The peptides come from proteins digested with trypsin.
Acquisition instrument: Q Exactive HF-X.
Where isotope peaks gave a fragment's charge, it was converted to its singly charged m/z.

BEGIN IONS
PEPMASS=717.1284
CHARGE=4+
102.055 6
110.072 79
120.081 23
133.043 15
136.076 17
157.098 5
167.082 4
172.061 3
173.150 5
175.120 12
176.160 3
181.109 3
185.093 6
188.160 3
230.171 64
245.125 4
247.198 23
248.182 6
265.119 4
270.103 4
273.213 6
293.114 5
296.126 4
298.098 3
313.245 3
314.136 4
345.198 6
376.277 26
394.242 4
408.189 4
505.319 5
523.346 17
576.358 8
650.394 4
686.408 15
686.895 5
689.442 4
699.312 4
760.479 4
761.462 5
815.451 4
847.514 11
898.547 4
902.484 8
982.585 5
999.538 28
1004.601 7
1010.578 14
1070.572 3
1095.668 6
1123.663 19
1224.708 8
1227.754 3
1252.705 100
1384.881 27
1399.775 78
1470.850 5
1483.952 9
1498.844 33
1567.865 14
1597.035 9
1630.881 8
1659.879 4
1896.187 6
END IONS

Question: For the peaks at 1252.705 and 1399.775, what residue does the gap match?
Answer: For a gap of 147.070, the match is phenylalanine (F), with residue mass 147.068.

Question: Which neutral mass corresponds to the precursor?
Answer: 2864.484 Da [(m/z − 1.00728) × 4].

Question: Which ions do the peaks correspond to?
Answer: [(376.277, "y1"), (523.346, "y2"), (686.408, "y3"), (815.451, "y4"), (902.484, "y5"), (999.538, "y6"), (1070.572, "y7"), (847.514, "b3"), (1010.578, "b4"), (1123.663, "b5"), (1252.705, "b6"), (1399.775, "b7"), (1498.844, "b8"), (982.585, "a4"), (1095.668, "a5"), (1224.708, "a6"), (1470.850, "a8"), (157.098, "int. PS-28"), (167.082, "int. PS-18"), (185.093, "int. PS"), (265.119, "int. EY-28"), (270.103, "int. C[Carbamidomethyl]H-28"), (293.114, "int. EY"), (296.126, "int. PSE-18"), (298.098, "int. C[Carbamidomethyl]H"), (314.136, "int. PSE"), (102.055, "immonium E"), (110.072, "immonium H"), (120.081, "immonium F"), (133.043, "immonium C(cam)"), (136.076, "immonium Y"), (230.171, "intact tag")]

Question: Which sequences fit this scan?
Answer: [TMT6plex]-K[TMT6plex]MEYLEFVC[Carbamidomethyl]HAPSEYFK[TMT6plex] (prob. 99%)